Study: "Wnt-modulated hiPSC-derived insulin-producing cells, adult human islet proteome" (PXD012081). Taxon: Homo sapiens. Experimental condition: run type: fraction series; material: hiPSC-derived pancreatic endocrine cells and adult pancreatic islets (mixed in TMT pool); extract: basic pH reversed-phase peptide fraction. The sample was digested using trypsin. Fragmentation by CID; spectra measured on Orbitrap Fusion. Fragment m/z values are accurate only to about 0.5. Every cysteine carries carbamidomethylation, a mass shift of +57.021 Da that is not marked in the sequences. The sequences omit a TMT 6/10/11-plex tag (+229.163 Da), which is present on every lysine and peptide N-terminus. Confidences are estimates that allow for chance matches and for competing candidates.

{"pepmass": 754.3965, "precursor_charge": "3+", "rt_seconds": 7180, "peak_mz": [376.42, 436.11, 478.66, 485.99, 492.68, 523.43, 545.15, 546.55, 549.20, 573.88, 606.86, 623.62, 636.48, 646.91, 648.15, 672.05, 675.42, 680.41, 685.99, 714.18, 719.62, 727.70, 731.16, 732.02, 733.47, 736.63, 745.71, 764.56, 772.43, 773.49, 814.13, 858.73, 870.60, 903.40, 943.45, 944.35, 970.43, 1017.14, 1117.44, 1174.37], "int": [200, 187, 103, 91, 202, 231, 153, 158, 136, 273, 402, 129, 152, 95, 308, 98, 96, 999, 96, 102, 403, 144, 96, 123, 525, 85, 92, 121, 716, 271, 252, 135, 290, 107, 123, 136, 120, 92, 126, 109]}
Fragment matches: 376.42 = y(1) | 436.11 = b(6)++ | 492.68 = b(7)++ | 546.55 = y(3) | 549.20 = b(8)++ | 675.42 = y(4) | 736.63 = b(11)-H2O++ | 745.71 = b(11)++ | 772.43 = y(5) | 773.49 = y(5) M+1 | 858.73 = b(13)++ | 870.60 = b(6) | 903.40 = y(6) | 943.45 = b(15)++
Candidate: AAVM[+15.9949]HDILDM[+15.9949]MPEGIK
Assignment confidence: 55%
Close rivals: AAVM[+15.9949]HDILDMM[+15.9949]PEGIK (confidence 40%)
These differ only in where the modification sits.
Protein match: Pre-mRNA-processing-splicing factor 8 (PRPF8, Q6P2Q9); Location: 687-702; Species: Homo sapiens